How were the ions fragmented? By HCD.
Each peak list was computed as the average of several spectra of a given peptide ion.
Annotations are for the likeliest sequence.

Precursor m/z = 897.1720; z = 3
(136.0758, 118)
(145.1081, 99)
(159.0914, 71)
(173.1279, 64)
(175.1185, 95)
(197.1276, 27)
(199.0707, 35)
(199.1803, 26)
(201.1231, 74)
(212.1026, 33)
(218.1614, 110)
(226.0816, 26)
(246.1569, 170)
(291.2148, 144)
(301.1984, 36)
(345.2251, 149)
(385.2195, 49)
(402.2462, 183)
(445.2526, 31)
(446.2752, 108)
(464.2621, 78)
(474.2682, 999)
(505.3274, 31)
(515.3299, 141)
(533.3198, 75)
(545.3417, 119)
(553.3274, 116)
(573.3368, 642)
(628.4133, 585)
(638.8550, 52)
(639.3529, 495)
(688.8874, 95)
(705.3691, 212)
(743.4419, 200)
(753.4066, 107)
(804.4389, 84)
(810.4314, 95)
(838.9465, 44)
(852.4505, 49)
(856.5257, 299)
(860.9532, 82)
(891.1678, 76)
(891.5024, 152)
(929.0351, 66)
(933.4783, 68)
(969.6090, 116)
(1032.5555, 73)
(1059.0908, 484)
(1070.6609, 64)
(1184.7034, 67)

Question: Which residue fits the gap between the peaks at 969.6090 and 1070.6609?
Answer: Gap of 101.0519 observed, consistent with residue mass 101.0477 for threonine (T).

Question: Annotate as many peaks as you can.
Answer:
175.1185,y1 +R
402.2462,y4 +GGL
515.3299,y5 +L
628.4133,y6 +I
743.4419,y7 +D
856.5257,y8 +L
969.6090,y9 +I
1070.6609,y10 +T
1184.7034,y11 +N
929.0351,y16²⁺
1059.0908,y18²⁺ +PY
246.1569,b1 +[iTRAQ4plex]-T
345.2251,b2 +V
474.2682,b3 +E
573.3368,b4 +V
553.3274,b7²⁺ +PYK[iTRAQ4plex]
639.3529,b9²⁺ +GD
688.8874,b10²⁺ +V
753.4066,b11²⁺ +E
810.4314,b12²⁺ +N
860.9532,b13²⁺ +T
385.2195,y4-NH3
218.1614,a1
446.2752,a3
545.3417,a4
891.1678,prec-H2O³⁺
891.5024,prec-NH3³⁺
197.1276,int(VP)
445.2526,int(K[iTRAQ4plex]GD)
533.3198,int(PYK[iTRAQ4plex])
705.3691,int(PYK[iTRAQ4plex]GD)
804.4389,int(PYK[iTRAQ4plex]GDV)
136.0758,imm Y
145.1081,cleaved tag

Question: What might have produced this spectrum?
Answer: [iTRAQ4plex]-TVEVPYK[iTRAQ4plex]GDVENTILDILGGLR, probability 99%

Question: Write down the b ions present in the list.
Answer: b1, b2, b3, b4, b7, b9, b10, b11, b12 and b13.

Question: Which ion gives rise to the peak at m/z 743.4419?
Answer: m/z 743.4419 represents y7, namely the last 7 residues (DILGGLR), charge 1+.

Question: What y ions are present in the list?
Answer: y1, y4, y5, y6, y7, y8, y9, y10, y11, y16 and y18.